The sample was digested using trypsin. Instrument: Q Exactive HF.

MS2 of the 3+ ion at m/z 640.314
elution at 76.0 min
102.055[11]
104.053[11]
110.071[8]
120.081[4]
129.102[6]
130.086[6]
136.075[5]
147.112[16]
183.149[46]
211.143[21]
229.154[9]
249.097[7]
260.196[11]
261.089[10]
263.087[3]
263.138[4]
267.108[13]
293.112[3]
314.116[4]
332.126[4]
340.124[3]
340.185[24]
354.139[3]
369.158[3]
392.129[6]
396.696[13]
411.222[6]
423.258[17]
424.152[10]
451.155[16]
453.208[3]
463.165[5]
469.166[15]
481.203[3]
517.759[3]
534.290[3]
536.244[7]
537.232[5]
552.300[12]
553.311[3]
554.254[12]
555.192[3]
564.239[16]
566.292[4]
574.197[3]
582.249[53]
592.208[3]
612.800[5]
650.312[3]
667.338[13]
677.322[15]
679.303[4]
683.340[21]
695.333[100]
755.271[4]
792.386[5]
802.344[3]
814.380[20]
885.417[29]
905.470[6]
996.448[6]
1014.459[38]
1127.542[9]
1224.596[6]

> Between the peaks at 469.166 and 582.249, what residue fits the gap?
Spacing 113.083 -> leucine or isoleucine (L/I), residue mass 113.084.

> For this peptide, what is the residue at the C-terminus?
K = lysine.

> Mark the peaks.
147.11: y(1) +K
260.20: y(2) +L
423.26: y(3) +Y
552.30: y(4) +E
683.34: y(5) +M
814.38: y(6) +M
885.42: y(7) +A
1014.46: y(8) +E
1127.54: y(9) +I
1224.60: y(10) +P
612.80: y(10)++
267.11: b(2) +EH
354.14: b(3) +S
469.17: b(4) +D
582.25: b(5) +L
695.33: b(6) +L
792.39: b(7) +P
396.70: b(7)++
905.47: b(8) +I
517.76: b(9)++ +E
129.10: y(1)-H2O
130.09: y(1)-NH3
534.29: y(4)-H2O
996.45: y(8)-H2O
249.10: b(2)-H2O
451.16: b(4)-H2O
564.24: b(5)-H2O
677.32: b(6)-H2O
102.06: a(1)
554.25: a(5)
667.34: a(6)
183.15: int. LP-CO
211.14: int. LP
261.09: int. ME
263.09: int. MM
293.11: int. EY
314.12: int. EAM-H2O
332.13: int. EAM
340.12: int. HSD
340.19: int. PIE
392.13: int. MME
411.22: int. PIEA
424.15: int. MEY
453.21: int. HSDL
463.17: int. EAMM
537.23: int. MEYL
555.19: int. MMEY
104.05: imm. M
110.07: imm. H
136.08: imm. Y

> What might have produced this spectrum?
{"EHSDLLPIEAMMEYLK": "confident, 99%"}

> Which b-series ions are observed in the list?
b2, b3, b4, b5, b6, b7, b8 and b9.

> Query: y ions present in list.
y1, y2, y3, y4, y5, y6, y7, y8, y9 and y10.

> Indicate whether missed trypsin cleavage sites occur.
Count: 0.

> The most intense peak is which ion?
The ion b(6) gives the peak at m/z 695.333; it corresponds to the first 6 residues (EHSDLL), charge 1+.